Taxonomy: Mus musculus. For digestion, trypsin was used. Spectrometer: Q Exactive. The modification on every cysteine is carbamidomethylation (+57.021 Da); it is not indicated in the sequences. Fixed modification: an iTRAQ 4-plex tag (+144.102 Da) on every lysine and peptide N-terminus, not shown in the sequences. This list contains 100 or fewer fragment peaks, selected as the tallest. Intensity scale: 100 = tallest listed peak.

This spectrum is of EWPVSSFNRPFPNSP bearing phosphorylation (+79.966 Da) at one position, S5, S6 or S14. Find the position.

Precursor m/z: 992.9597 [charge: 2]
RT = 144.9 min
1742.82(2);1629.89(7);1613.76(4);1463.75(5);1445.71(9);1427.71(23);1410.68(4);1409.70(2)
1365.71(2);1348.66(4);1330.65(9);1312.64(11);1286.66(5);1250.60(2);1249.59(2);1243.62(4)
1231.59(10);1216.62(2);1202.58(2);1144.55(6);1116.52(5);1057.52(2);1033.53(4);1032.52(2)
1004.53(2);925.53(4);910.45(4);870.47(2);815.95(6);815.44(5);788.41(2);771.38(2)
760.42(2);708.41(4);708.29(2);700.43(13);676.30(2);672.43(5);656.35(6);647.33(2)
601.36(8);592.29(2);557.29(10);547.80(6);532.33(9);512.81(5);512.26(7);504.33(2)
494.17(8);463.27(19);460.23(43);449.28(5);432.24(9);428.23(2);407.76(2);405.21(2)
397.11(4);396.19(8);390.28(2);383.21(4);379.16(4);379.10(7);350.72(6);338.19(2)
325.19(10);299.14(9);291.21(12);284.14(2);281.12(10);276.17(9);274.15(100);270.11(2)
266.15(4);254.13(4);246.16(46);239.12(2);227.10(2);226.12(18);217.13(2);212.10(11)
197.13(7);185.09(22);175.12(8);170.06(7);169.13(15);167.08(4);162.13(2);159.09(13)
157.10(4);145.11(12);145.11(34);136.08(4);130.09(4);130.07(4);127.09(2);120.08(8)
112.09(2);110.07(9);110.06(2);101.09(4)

The site of modification is S14; the peptide is EWPVSSFNRPFPNS[+79.9663]P. S14 accounts for y3 at 397.11 and y4 at 494.17, which S6 cannot do. Placement on S14 fits y3 at 397.11 and y4 at 494.17; placement on S5 does not.

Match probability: 0.99
Ions assigned: b1 274.15; a1 246.16; b2 460.23; whole tag 145.11; y13-H3PO4 1427.71; y2-H3PO4 185.09; internal-PV-CO 169.13; Imm-W 159.09; internal-PN 212.10; y11-H3PO4 1231.59; b3 557.29; a2 432.24; y12-H3PO4 1330.65; y3-H3PO4 299.14; y4 494.17; Imm-F 120.08; y4-H3PO4 396.19; y3-H2O 379.10; internal-PV 197.13; y10-H3PO4 1144.55; b4 656.35; y3 397.11; y8-H3PO4 910.45; internal-WPV 383.21; y9-H3PO4 1057.52; Imm-R-NH3 112.09; internal-WP 284.14